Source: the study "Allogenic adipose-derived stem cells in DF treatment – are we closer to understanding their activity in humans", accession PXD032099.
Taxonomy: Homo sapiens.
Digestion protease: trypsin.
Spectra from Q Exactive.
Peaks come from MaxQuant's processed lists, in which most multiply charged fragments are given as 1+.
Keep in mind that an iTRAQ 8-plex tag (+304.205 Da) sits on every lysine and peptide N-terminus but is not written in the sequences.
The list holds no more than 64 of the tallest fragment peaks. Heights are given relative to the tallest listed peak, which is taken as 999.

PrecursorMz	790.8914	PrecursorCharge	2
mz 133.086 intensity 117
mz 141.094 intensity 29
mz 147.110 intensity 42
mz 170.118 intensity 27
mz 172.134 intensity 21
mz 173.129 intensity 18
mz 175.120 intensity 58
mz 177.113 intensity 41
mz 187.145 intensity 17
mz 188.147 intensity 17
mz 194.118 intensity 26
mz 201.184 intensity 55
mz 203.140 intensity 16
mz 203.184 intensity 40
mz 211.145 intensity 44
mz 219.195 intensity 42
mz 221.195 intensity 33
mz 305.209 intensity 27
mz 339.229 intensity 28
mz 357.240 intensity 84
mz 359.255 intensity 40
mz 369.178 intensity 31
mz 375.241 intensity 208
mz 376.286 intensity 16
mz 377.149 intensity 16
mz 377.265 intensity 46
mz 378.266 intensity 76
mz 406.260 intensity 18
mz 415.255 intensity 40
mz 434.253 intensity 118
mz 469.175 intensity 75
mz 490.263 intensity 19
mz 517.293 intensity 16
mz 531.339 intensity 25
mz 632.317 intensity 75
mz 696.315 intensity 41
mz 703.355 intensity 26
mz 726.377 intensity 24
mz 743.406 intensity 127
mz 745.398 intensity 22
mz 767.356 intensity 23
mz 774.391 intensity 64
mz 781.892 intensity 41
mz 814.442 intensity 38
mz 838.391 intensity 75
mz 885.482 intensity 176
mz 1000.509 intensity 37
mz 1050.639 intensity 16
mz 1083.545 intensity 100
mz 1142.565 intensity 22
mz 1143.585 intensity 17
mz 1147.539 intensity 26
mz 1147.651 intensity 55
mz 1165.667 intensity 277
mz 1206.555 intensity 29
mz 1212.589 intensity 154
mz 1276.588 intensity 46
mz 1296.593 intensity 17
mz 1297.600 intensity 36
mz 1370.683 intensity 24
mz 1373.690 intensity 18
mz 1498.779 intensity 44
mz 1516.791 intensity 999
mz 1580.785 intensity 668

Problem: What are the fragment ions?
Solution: 175.120: y1; 375.241: y3; 490.263: y4; 743.406: y7; 814.442: y8; 885.482: y9; 1000.509: y10; 1147.539: y11; 434.253: b1; 696.315: b3; 767.356: b4; 838.391: b5; 1206.555: b9; 726.377: y7-NH3; 1083.545: y11-CH4SO; 517.293: b2-CH4SO; 632.317: b3-CH4SO; 703.355: b4-CH4SO; 774.391: b5-CH4SO; 1142.565: b9-CH4SO; 406.260: a1; 781.892: p-H2O²⁺; 1580.785: p; 369.178: internal-PGVD

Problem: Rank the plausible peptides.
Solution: EM(ox)DAAPGVDLSR
P(correct): 0.99
Next best: none close

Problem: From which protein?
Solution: Keratin, type I cytoskeletal 14 (KRT14, P02533), residues 271 to 282; the same sequence is also encoded elsewhere (other genes: 2).